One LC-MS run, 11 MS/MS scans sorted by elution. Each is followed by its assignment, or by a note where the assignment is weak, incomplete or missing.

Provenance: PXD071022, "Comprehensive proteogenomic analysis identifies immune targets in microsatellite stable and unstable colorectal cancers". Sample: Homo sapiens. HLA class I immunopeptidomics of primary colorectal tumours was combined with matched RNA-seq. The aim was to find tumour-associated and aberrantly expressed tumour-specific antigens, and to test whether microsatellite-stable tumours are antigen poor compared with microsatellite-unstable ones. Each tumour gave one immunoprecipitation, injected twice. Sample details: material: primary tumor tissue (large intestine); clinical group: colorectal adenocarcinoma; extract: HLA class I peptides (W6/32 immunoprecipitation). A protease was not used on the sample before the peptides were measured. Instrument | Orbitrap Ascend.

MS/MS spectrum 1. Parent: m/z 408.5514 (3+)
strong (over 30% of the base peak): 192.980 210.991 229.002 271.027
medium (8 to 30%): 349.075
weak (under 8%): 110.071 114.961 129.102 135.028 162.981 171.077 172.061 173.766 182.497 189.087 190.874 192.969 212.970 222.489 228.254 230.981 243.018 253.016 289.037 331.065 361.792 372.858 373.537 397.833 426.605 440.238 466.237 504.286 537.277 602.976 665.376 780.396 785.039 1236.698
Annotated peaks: 504.286 is y8^2 | 189.087 is a2 | 440.238 is y7^2 | 537.277 is y4 | 466.237 is y3 | 780.396 is y6 | 665.376 is y5
Peptide candidates:
1. SEKVDKAQRY [0.90]
Precursor mass error: +1.4 ppm
Share of listed intensity explained: 6%
Cleavages seen: 6 of 9
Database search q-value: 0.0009
Neutral mass: 1222.632 Da

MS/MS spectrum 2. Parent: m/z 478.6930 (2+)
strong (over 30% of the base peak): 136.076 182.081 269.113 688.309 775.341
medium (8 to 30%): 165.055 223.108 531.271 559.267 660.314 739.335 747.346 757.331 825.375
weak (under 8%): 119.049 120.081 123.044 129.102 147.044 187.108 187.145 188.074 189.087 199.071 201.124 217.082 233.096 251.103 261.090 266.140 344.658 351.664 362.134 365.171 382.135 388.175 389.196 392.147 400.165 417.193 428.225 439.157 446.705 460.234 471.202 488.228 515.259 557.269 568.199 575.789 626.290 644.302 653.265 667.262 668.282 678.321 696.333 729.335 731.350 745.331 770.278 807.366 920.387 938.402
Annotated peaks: 187.108 is y2 | 770.278 is b7 | 217.082 is a2 | 568.199 is b5 | 382.135 is b3 | 439.157 is b4 | 667.262 is b6
Peptide candidates:
1. DEHGEVCPA [0.90]
Precursor mass error: +0.9 ppm
Share of listed intensity explained: 4%
Cleavages seen: 5 of 8
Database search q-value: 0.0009
Neutral mass: 955.371 Da
Probably mixed in: MERAAESY (2+, m/z 478.71): 182.081 is y1 | 261.090 is b2 | 269.113 is y2 | 417.193 is b3 | 488.228 is b4 | 559.267 is b5 | 688.309 is b6 | 696.333 is y6 | 775.341 is b7 | 825.375 is y7

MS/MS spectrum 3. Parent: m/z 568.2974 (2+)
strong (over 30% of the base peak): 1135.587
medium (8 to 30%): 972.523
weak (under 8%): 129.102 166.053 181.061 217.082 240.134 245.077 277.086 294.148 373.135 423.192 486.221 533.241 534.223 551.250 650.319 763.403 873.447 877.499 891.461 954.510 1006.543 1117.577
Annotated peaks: 1135.587 is precursor | 650.319 is y5 | 763.403 is y6 | 873.447 is y7-18 | 294.148 is y2 | 166.053 is y1 | 891.461 is y7
Peptide candidates:
1. FPQIEINKM[Oxidation] [0.90]
Precursor mass error: +5.2 ppm
Share of listed intensity explained: 72%
Cleavages seen: 5 of 8
Neutral mass: 1134.580 Da
Probably mixed in: DEQLVQEKM[Oxidation] (2+, m/z 568.27): 245.077 is b2 | 373.135 is b3 | 423.192 is y3 | 486.221 is b4 | 551.250 is y4

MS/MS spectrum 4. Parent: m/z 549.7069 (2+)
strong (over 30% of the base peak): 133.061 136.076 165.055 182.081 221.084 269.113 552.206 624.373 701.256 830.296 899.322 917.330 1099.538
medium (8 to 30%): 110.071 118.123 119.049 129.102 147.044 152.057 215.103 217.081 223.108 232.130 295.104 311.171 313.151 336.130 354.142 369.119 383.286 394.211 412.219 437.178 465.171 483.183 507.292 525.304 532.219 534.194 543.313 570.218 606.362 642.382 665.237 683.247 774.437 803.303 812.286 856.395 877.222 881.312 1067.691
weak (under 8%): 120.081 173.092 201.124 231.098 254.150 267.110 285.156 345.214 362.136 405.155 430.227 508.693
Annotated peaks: 182.081 is y1 | 269.113 is y2 | 136.076 is immonium Y | 830.296 is b7 | 899.322 is b8-18 | 917.330 is b8 | 701.256 is b6 | 552.206 is b5-18 | 483.183 is b4 | 336.130 is b3-18 | 354.142 is b3 | 110.071 is immonium H | 465.171 is b4-18 | 683.247 is b6-18 | 217.081 is b2 | 812.286 is b7-18 | 570.218 is b5 | 267.110 is internal-HE
Peptide candidates:
1. ESHESMESY [0.99]
Precursor mass error: +1.9 ppm
Share of listed intensity explained: 46%
Cleavages seen: 7 of 8
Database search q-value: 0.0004
Neutral mass: 1097.399 Da

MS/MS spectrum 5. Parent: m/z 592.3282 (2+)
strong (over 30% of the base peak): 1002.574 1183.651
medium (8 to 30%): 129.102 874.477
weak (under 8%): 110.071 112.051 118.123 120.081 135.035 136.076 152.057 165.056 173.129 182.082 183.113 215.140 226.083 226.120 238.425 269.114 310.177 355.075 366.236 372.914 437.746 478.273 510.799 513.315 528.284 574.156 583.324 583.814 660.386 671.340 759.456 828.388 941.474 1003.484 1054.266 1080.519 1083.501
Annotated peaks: 1183.651 is precursor | 1002.574 is b8 | 874.477 is b7 | 759.456 is b6 | 583.814 is precursor-17^2 | 310.177 is y2 | 437.746 is b7^2 | 182.082 is y1 | 671.340 is y5 | 583.324 is precursor-18^2 | 513.315 is b4 | 660.386 is b5 | 136.076 is immonium Y | 478.273 is y7^2 | 120.081 is immonium F
Peptide candidates:
1. VERKFVDKY [0.99]
Precursor mass error: +1.8 ppm
Share of listed intensity explained: 76%
Cleavages seen: 6 of 8
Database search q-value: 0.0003
Neutral mass: 1182.642 Da

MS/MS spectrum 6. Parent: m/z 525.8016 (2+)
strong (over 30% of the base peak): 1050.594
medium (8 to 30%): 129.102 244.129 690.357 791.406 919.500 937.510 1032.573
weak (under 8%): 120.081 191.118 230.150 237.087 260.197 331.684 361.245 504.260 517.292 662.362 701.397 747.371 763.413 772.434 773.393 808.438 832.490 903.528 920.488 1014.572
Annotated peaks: 1050.594 is precursor | 791.406 is b7 | 690.357 is b6 | 919.500 is b8 | 773.393 is b7-18 | 120.081 is immonium F | 662.362 is a6 | 763.413 is a7 | 191.118 is a2 | 832.490 is y7 | 260.197 is y2 | 517.292 is precursor-17^2 | 903.528 is y8 | 361.245 is y3 | 504.260 is b4
Peptide candidates:
1. FAERSVTKL [0.99]
Precursor mass error: +1.6 ppm
Share of listed intensity explained: 72%
Cleavages seen: 6 of 8
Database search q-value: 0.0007
Neutral mass: 1049.589 Da

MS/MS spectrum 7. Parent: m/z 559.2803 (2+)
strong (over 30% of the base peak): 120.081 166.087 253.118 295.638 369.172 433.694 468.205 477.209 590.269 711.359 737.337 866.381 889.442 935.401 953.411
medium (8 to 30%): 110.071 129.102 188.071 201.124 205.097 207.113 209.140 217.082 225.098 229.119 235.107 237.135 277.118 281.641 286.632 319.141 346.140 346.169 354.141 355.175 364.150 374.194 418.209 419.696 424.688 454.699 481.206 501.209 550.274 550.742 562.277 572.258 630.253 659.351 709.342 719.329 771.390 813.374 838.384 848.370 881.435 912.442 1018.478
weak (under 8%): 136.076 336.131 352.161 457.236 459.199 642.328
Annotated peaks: 889.442 is y7 | 110.071 is immonium H | 201.124 is a2 | 319.141 is y2 | 229.119 is b2 | 1018.478 is y8 | 418.209 is y3 | 550.274 is precursor-18^2 | 659.351 is y5 | 136.076 is immonium Y | 642.328 is y5-17
Peptide candidates:
1. VETEQIVHY [0.90]
Precursor mass error: +0.8 ppm
Share of listed intensity explained: 10%
Cleavages seen: 5 of 8
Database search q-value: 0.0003
Neutral mass: 1116.546 Da
Probably mixed in: HVHSEFESF (2+, m/z 559.75): 166.087 is y1 | 237.135 is b2 | 253.118 is y2 | 374.194 is b3 | 590.269 is b5 | 737.337 is b6 | 866.381 is b7 | 953.411 is b8

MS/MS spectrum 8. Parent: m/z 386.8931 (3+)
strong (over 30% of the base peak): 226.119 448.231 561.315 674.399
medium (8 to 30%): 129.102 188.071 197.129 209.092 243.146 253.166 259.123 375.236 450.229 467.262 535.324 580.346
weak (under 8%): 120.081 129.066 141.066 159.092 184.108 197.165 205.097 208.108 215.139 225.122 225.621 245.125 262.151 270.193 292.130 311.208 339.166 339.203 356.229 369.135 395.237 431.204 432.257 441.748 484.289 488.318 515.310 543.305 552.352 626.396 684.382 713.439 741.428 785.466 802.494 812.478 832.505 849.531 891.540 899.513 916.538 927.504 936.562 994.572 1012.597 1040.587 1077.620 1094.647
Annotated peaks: 561.315 is y4 | 448.231 is y3 | 674.399 is y5 | 580.346 is b5-18 | 467.262 is b4-18 | 243.146 is internal-NK | 802.494 is y6 | 292.130 is y2 | 215.139 is a2 | 916.538 is y7 | 431.204 is y3-17 | 339.166 is b3-18 | 159.092 is immonium W | 270.193 is internal-LR | 899.513 is y7-17 | 1012.597 is y8-17 | 785.466 is y6-17 | 515.310 is y8^2 | 849.531 is b7-18 | 543.305 is y4-18 | 936.562 is b8-18 | 205.097 is y1 | 356.229 is internal-LNK | 225.122 is b2-18
Peptide candidates:
1. ELNKILRSW [0.99]
Precursor mass error: +1.5 ppm
Share of listed intensity explained: 54%
Cleavages seen: 8 of 8
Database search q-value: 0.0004
Neutral mass: 1157.657 Da

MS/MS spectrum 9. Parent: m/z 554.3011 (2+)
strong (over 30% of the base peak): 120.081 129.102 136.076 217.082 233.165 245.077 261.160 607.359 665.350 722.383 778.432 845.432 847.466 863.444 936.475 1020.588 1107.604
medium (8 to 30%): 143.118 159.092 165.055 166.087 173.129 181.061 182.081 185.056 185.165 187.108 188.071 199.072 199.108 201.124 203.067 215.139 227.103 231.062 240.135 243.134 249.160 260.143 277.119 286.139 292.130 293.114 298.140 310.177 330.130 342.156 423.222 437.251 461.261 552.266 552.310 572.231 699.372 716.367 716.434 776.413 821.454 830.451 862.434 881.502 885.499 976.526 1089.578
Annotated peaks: 881.502 is y7 | 227.103 is b2 | 342.156 is y2 | 885.499 is b8-18 | 199.108 is a2 | 159.092 is immonium W | 298.140 is b3
Peptide candidates:
1. PEAQIVKHW [0.80]
2. anything else [0.20]
Neutral mass: 1106.588 Da

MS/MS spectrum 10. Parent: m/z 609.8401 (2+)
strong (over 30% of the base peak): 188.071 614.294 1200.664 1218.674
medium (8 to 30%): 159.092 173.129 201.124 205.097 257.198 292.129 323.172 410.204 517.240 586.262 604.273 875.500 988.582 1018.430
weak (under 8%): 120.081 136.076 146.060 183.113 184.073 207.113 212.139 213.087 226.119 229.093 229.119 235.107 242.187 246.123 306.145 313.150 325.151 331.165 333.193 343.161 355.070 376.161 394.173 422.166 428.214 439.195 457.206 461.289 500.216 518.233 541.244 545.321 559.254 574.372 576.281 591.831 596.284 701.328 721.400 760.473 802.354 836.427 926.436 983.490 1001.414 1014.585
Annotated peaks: 1218.674 is precursor | 205.097 is y1 | 988.582 is y8 | 159.092 is immonium W | 875.500 is y7 | 760.473 is y6 | 333.193 is y2 | 1014.585 is b9 | 574.372 is y4 | 213.087 is b2-18 | 545.321 is y9^2 | 461.289 is y3
Peptide candidates:
1. ETLDSVLKKW [0.90]
Precursor mass error: +0.0 ppm
Share of listed intensity explained: 19%
Cleavages seen: 8 of 9
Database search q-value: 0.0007
Neutral mass: 1217.666 Da
Probably mixed in: EVNNFPPQSW (2+, m/z 609.28): 229.119 is b2 | 292.129 is y2 | 343.161 is b3 | 457.206 is b4 | 517.240 is y4 | 604.273 is b5 | 614.294 is y5 | 701.328 is b6 | 926.436 is b8

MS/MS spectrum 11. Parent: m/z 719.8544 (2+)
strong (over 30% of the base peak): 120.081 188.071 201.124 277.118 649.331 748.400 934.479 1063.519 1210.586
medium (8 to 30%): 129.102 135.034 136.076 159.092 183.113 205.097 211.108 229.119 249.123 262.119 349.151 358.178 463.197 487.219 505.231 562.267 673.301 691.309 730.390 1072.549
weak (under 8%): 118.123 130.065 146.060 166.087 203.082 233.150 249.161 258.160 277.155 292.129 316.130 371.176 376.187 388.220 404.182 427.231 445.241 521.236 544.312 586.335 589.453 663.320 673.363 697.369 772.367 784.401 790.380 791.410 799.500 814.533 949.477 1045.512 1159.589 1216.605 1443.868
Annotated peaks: 934.479 is y8 | 201.124 is a2 | 649.331 is y6 | 748.400 is y7 | 120.081 is immonium F | 1210.586 is y10 | 277.118 is internal-FE | 1063.519 is y9 | 159.092 is immonium W | 205.097 is y1 | 262.119 is y2 | 249.123 is internal-FE-28 | 229.119 is b2 | 463.197 is internal-FEW | 673.301 is b5-18 | 211.108 is b2-18 | 691.309 is b5 | 505.231 is b4 | 358.178 is b3-18 | 487.219 is b4-18 | 730.390 is y7-18 | 349.151 is y3 | 562.267 is internal-VFEW | 1072.549 is b9-18 | 376.187 is b3 | 1045.512 is y9-18 | 521.236 is y5 | 388.220 is internal-KTAS | 1216.605 is b11-18 | 1159.589 is b10-18 | 316.130 is internal-EW | 790.380 is b6 | 772.367 is b6-18
Peptide candidates:
1. EVFEWVKTASGW [0.99]
Precursor mass error: +1.0 ppm
Share of listed intensity explained: 78%
Cleavages seen: 9 of 11
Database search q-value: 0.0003
Neutral mass: 1437.694 Da